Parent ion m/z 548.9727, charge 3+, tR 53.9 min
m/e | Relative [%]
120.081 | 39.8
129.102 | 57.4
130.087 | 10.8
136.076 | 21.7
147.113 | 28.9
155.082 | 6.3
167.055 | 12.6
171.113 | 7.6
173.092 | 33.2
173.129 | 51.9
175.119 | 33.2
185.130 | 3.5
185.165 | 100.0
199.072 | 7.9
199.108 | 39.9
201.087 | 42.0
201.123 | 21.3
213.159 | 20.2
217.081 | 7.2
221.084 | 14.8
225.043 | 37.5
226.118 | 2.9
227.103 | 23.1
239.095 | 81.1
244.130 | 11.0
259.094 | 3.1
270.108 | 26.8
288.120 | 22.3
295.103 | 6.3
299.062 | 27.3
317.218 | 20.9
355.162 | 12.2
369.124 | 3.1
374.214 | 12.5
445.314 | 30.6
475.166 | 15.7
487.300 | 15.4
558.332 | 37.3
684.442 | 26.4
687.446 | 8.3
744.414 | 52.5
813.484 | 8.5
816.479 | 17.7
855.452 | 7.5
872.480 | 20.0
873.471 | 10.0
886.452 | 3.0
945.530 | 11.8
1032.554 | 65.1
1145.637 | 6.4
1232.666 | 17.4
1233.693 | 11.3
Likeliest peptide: VIAESLSEEEIKGLK (confidence 99%)
Mods: none | Molecular formula: C72H125N17O26 | Calculated monoisotopic mass: 1643.8982 Da | Explained intensity: 38% | Cleavages seen: 10 of 14 | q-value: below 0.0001
Annotation: 129.102 (y1-H2O) | 130.087 (y1-NH3) | 147.113 (y1) | 185.165 (a2) | 213.159 (b2) | 270.108 (AES-H2O internal) | 288.120 (AES internal) | 317.218 (y3) | 445.314 (y4) | 475.166 (SEEE internal) | 687.446 (y6) | 816.479 (y7) | 945.530 (y8) | 1032.554 (y9) | 1145.637 (y10) | 1232.666 (y11)

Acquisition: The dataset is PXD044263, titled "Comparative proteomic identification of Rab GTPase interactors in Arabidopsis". The sample under study is from Arabidopsis thaliana. Sample conditions: strain: Col-0; material: roots; treatment: naphthyl acetic acid; dose: 5 µM; time: 3 days after treatment (17 days growth); medium: 0.3x Murashige and Skoog, 1% sucrose, liquid; extract: anti-GFP co-immunoprecipitation of crosslinked microsomes. Peptides were produced with trypsin as the protease. Instrument for these spectra: Q Exactive.